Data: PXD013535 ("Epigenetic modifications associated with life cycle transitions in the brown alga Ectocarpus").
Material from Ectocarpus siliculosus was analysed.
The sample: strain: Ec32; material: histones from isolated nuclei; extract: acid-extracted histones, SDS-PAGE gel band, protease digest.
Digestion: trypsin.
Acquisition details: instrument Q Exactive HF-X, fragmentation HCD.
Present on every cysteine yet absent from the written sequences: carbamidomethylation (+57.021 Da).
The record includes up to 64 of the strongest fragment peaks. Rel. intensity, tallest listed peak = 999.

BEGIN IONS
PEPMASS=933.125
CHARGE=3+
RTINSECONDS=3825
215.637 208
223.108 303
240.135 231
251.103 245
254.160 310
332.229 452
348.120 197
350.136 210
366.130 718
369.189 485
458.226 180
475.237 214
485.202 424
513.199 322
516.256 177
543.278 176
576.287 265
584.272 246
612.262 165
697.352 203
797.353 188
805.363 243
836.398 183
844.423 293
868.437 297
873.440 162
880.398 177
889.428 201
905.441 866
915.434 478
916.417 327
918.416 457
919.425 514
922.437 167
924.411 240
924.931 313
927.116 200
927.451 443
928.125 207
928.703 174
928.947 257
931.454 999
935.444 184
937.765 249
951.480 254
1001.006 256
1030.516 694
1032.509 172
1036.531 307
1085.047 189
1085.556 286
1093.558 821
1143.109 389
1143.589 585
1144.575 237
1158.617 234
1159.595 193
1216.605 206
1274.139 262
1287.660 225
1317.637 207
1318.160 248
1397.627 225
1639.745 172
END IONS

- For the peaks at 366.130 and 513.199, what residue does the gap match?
  A difference of 147.069 is observed; it matches phenylalanine (F), residue mass 147.068.

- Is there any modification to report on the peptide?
  No modifications to list.

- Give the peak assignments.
  a_2+ = 223.11, b_2+ = 251.10, y_3+ = 332.23, b_3-H2O+ = 348.12, internal-SDF = 350.14, b_3+ = 366.13, a_4+ = 485.20, b_4+ = 513.20, a_5+ = 584.27, b_5+ = 612.26, y_6+ = 697.35, b_7+ = 797.35, y_7+ = 844.42, p-H2O+++ = 927.12, p-NH3+++ = 927.45, y_8+ = 931.45, y_16++ = 951.48, y_17++ = 1001.01, y_9+ = 1030.52, y_18++ = 1036.53, y_19-NH3++ = 1085.05, y_19-NH3++ M+1 = 1085.56, y_19++ = 1093.56, y_10+ = 1158.62, y_21++ = 1216.61, y_22++ = 1274.14, y_11+ = 1287.66, y_23++ = 1317.64, b_12+ = 1397.63, b_14+ = 1639.75

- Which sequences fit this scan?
  YSDFVNAVEKDEIEKVSFSYDGKK (secure)

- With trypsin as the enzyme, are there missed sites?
  3 skipped, after K10, K15 and K23.